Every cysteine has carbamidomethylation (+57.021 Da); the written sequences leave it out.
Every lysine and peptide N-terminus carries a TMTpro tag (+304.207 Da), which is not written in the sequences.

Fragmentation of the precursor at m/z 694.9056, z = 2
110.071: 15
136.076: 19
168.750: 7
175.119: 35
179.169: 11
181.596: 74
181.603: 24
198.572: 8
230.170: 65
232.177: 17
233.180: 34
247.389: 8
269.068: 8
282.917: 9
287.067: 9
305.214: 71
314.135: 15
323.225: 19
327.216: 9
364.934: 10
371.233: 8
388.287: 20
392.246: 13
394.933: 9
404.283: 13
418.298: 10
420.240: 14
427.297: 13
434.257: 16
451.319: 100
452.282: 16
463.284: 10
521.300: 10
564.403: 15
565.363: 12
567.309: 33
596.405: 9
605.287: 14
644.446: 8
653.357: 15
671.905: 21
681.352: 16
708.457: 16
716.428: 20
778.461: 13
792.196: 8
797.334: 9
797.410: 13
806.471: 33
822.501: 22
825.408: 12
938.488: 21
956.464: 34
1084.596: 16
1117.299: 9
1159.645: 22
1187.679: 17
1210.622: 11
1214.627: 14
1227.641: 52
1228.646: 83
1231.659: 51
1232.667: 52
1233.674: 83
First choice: S[Formyl]FNGSLK [fairly high]
PTMs: formylation on S1
Elemental formula: C50[13C]14H103N11[15N]4O18
Error: +0.7 ppm
Protein match: Ribosyldihydronicotinamide dehydrogenase [quinone] (Nqo2, Q9JI75)
Residues whose order the peaks leave open: G4-S5
Peaks accounted for:
| m/z | ion |
|---|---|
| 305.214 | intact tag |
| 392.246 | a(1)+ |
| 420.240 | b(1)+ |
| 451.319 | y(1)+ |
| 564.403 | y(2)+ |
| 567.309 | b(2)+ |
| 653.357 | a(3)+ |
| 681.352 | b(3)+ |
| 708.457 | y(4)+ |
| 797.410 | a(5)+ |
| 822.501 | y(5)+ |
| 825.408 | b(5)+ |
| 938.488 | b(6)+ |

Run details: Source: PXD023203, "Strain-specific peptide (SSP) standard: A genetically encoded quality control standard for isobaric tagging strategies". Source species: Mus musculus. Sample conditions: material: liver; mixed channels: liver from 8 mouse strains (129S1/SvImJ, A/J, C57BL/6J, CAST/EiJ, NOD/ShiLtJ, NZO/HlLtJ, PWK/PhJ, WSB/EiJ). Peptides were produced with trypsin as the protease. The spectra come from Orbitrap Eclipse, and fragmentation was by HCD.